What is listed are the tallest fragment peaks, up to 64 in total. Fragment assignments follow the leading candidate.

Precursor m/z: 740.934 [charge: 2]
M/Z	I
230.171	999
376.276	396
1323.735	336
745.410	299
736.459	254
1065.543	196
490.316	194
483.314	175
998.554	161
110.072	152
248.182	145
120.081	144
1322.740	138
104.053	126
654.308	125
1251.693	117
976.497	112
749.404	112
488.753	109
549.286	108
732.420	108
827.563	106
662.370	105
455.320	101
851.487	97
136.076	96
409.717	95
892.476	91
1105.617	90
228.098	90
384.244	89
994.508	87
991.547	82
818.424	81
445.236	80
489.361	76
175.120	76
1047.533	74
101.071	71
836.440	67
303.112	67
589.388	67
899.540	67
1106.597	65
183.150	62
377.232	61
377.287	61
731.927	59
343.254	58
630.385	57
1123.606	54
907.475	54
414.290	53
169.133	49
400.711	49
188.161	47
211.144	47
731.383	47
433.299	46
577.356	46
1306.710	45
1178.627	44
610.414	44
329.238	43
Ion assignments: 376.28 [y1 +K[TMT6plex]] | 490.32 [y2 +N] | 589.39 [y3 +V] | 736.46 [y4 +F] | 851.49 [y5 +D] | 998.55 [y6 +F] | 384.24 [b2 +[TMT6plex]-PG] | 483.31 [b3 +V] | 630.39 [b4 +F] | 745.41 [b5 +D] | 892.48 [b6 +F] | 991.55 [b7 +V] | 455.32 [a3] | 731.93 [p-18^2+] | 732.42 [p-17^2+] | 120.08 [immonium F] | 230.17 [tag ion]
Sequence: [TMT6plex]-PGVFDFVNK[TMT6plex] - confident
Monoisotopic mass: 1479.8491 Da | Share of listed intensity explained: 45% | Cleavages seen: 7 of 8 | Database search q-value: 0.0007 | Organism: Rattus norvegicus | Neutral mass: 1479.853 Da | Residues whose order the peaks leave open: P1-G2

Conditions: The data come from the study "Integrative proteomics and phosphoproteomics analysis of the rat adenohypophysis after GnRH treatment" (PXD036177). The biological material was derived from Rattus norvegicus. The sample: material: adenohypophysis; multiplexed conditions: negative control and GnRH (gonadorelin) treated. The proteins were cleaved with trypsin. The fragmentation method was HCD, and the measurements were made on Q Exactive HF.